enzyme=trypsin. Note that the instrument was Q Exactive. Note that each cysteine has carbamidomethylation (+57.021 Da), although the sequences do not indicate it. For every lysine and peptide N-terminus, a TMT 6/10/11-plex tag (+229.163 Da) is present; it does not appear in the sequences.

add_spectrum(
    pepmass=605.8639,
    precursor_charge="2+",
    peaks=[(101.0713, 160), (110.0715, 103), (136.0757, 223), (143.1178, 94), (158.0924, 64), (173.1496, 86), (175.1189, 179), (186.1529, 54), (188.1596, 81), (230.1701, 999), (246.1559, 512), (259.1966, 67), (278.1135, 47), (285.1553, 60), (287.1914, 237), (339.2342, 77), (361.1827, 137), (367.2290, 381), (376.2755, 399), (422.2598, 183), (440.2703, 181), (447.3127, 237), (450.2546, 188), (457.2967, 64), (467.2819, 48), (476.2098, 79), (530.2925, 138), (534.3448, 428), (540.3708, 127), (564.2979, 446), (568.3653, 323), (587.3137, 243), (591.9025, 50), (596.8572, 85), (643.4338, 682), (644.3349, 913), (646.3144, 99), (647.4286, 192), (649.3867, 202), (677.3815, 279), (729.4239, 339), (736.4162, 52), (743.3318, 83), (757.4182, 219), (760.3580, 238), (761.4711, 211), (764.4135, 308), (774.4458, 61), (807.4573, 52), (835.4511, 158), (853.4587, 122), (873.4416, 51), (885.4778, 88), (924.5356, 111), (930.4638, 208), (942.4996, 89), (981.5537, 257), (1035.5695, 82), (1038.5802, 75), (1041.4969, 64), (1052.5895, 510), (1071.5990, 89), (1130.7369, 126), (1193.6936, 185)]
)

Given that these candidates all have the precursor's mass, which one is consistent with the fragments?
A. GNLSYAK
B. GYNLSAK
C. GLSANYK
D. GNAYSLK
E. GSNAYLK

B
For the b and y ions, the match counts are 6 for A, 12 for B, 4 for C, 4 for D and 4 for E.

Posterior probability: 99%
Fragment assignments: imm(Y) (136.08); tag ion (230.17); a1 (259.20); b1 (287.19); y1 (376.28); a2 (422.26); y2 (447.31); b2 (450.25); y3 (534.34); b3 (564.30); p-H2O++ (596.86); y4 (647.43); a4 (649.39); b4 (677.38); a5 (736.42); y5 (761.47); b5 (764.41); a6 (807.46); b6 (835.45); y6 (924.54)